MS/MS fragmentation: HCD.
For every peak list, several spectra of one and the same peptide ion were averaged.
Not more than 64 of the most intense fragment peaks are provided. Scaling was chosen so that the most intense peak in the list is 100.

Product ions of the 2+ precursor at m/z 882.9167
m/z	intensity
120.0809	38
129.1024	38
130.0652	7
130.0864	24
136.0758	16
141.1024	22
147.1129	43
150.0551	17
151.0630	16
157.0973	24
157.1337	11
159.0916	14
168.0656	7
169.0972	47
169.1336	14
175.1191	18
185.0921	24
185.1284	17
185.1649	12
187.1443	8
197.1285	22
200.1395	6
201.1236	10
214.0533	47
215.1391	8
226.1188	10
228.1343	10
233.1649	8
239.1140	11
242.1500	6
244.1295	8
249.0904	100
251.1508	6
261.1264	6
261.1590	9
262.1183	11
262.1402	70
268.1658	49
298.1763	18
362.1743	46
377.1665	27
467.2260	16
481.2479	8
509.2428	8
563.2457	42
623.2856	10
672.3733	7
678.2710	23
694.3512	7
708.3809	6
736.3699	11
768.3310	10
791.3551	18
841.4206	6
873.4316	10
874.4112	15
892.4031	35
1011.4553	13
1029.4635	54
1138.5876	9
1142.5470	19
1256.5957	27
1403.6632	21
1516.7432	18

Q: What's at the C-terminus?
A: Lysine, written K.

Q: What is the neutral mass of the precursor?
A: M = (m/z − 1.00728) × 2 = 1763.819 Da.

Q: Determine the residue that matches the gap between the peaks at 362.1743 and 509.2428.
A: Observed 147.0685, residue mass 147.0684, matched to phenylalanine (F).

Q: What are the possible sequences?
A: TM[Oxidation]LFNIHTLDWDDK (very strong)

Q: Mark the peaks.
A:
Imm-F 120.0809
y1-H2O 129.1024
y1-NH3 130.0864
y1 147.1129
Imm-W 159.0916
b2-CH4SO 185.0921
internal TL-CO 187.1443
internal TL-H2O 197.1285
internal NI-CO 200.1395
internal TL 215.1391
internal NI 228.1343
internal LF-CO 233.1649
internal HT 239.1140
y2-H2O 244.1295
b2 249.0904
internal IH 251.1508
internal M[Oxidation]L 261.1264
internal LF 261.1590
internal FN 262.1183
y2 262.1402
b3-CH4SO 298.1763
b3 362.1743
y3 377.1665
internal HTLD 467.2260
a4 481.2479
b4 509.2428
y4 563.2457
b5 623.2856
b6-CH4SO 672.3733
y5 678.2710
a6 708.3809
b6 736.3699
y6 791.3551
b7 873.4316
precursor-NH3 2+ 874.4112
y7 892.4031
y8-H2O 1011.4553
y8 1029.4635
b10-CH4SO 1138.5876
y9 1142.5470
y10 1256.5957
y11 1403.6632
y12 1516.7432

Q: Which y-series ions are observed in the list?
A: y1, y2, y3, y4, y5, y6, y7, y8, y9, y10, y11 and y12.